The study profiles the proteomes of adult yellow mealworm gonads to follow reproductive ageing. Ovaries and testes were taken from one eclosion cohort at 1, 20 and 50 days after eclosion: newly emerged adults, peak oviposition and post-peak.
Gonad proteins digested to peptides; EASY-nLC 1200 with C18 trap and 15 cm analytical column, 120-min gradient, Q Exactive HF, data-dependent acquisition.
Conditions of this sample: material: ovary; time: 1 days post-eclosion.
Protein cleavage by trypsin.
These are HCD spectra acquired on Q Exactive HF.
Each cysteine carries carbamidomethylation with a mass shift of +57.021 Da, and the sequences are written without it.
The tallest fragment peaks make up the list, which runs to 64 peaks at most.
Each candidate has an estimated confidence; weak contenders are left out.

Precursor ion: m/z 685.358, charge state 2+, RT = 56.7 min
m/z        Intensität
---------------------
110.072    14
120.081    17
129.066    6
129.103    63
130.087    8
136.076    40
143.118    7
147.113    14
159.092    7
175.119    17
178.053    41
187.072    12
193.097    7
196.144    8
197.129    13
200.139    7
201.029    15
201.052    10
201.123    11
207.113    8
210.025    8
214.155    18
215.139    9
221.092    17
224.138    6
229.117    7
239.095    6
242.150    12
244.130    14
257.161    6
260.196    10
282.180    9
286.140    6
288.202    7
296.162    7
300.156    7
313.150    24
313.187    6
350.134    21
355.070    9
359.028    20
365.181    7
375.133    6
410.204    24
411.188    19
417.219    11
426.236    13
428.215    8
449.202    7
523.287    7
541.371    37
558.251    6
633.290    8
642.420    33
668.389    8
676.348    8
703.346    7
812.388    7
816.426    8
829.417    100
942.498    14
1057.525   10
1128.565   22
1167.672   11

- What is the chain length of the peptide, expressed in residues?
  12 residues long.

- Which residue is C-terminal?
  Arginine, R.

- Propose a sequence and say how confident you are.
  QLADIPVTDQNR
Estimated confidence: near certain, 99%
Next best: none

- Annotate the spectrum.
  y(1) 175.119; a(2) 214.155; b(2)-H2O 224.138; b(2) 242.150; b(3)-NH3 296.162; internal LAD 300.156; b(3) 313.187; b(4)-H2O 410.204; b(4)-NH3 411.188; y(3) 417.219; b(4) 428.215; b(5)-H2O 523.287; y(5) 633.290; p-H2O^2+ 676.348; y(7)-NH3 812.388; y(7) 829.417; y(8) 942.498; y(9) 1057.525; y(10) 1128.565